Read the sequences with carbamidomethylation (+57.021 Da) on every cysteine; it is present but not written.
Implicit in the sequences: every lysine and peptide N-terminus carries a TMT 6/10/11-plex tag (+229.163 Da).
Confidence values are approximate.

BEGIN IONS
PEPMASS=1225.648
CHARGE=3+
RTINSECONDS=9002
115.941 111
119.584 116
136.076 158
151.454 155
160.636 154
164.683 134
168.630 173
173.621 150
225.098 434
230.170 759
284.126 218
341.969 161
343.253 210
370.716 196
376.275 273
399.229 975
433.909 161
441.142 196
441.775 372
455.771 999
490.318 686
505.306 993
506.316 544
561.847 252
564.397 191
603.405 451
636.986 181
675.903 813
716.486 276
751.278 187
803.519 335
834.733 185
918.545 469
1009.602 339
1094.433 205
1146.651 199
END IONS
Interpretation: IYPHGLVLLDLQSYDGDSQGQEVDSLLNK, 99%
Elemental formula: C158[13C]8H262N38[15N]2O53
Calculated monoisotopic mass: 3673.9245 Da
Explained intensity: 72%
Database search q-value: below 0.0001
From protein: PABS domain-containing protein (SMS, A0ABI7VXD0)
Taxon: Felis catus
Observed mass: 3673.922 Da
Residues the ladder does not order: P3-H4, L9-D10, L11-Q21, E22-V23
Peak labels: 136.076 (immonium Y); 230.170 (tag ion); 343.253 (b1); 370.716 (b4++); 376.275 (y1); 399.229 (b5++); 455.771 (b6++); 490.318 (y2); 505.306 (b7++); 506.316 (b2); 561.847 (b8++); 603.405 (y3); 675.903 (b10++); 716.486 (y4); 803.519 (y5); 918.545 (y6); 1009.602 (b7); 1146.651 (y8)

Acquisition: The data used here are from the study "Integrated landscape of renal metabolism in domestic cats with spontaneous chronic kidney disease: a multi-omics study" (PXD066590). The sample was sourced from Felis catus. Experimental condition: material: kidney medulla. The protease used was trypsin. Recorded on Orbitrap Fusion Lumos.